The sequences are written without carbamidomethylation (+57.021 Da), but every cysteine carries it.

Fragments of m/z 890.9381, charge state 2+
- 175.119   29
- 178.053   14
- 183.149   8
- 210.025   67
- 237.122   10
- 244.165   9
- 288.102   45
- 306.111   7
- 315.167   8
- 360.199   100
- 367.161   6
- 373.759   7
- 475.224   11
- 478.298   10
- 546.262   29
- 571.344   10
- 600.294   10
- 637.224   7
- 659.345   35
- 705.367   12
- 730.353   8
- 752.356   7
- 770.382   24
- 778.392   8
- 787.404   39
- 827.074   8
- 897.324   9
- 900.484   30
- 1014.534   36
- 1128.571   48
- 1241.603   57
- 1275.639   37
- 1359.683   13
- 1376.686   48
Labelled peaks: 175.12 [y1 +R], 360.20 [y3 +GQ], 475.22 [y4 +D], 546.26 [y5 +A], 659.35 [y6 +L], 787.40 [y7 +Q], 900.48 [y8 +I], 1014.53 [y9 +N], 1128.57 [y10 +N], 1275.64 [y11 +F], 1376.69 [y12 +T], 306.11 [b3 +MSS], 770.38 [y7-NH3], 288.10 [b3-H2O]
Best hit: MSSVTFNNIQLADGQR
Assignment confidence: 99%
PTMs: none
Error: +2.4 ppm
Bonds covered: 12 of 15
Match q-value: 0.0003
Neutral mass: 1779.862 Da
Residues whose order the peaks leave open: M1-S3, G14-Q15

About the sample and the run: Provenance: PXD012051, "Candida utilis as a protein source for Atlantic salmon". The biological material was derived from Salmo salar. Recorded for this sample: material: blood plasma. Digest: trypsin. The data come from Q Exactive.